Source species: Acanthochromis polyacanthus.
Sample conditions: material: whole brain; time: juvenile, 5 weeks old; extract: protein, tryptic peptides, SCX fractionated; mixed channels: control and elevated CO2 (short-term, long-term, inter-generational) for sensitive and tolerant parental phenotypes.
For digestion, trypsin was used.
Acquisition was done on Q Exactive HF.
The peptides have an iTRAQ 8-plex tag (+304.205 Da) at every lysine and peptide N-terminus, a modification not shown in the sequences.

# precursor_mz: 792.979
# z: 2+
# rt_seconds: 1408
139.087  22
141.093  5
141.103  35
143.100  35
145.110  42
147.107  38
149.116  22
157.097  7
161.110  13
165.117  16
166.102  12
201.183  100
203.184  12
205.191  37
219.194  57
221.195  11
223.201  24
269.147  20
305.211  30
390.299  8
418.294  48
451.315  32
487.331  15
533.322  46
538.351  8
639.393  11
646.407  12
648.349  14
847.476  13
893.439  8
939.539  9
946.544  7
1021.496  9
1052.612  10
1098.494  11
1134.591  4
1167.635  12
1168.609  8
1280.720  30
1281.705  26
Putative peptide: IDLSNVTSK
Chance of being right: 0.90
PTMs: only the fixed ones
Cleavages seen: 7 of 8
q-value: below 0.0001
Measured neutral mass: 1583.943 Da
Order not shown by the fragments: S4-N5
Peak identities:
m/z 305.21: cleaved tag
m/z 390.30: a1
m/z 418.29: b1
m/z 451.32: y1
m/z 533.32: b2
m/z 538.35: y2
m/z 639.39: y3
m/z 646.41: b3
m/z 847.48: b5
m/z 939.54: y6
m/z 946.54: b6
m/z 1052.61: y7
m/z 1167.64: y8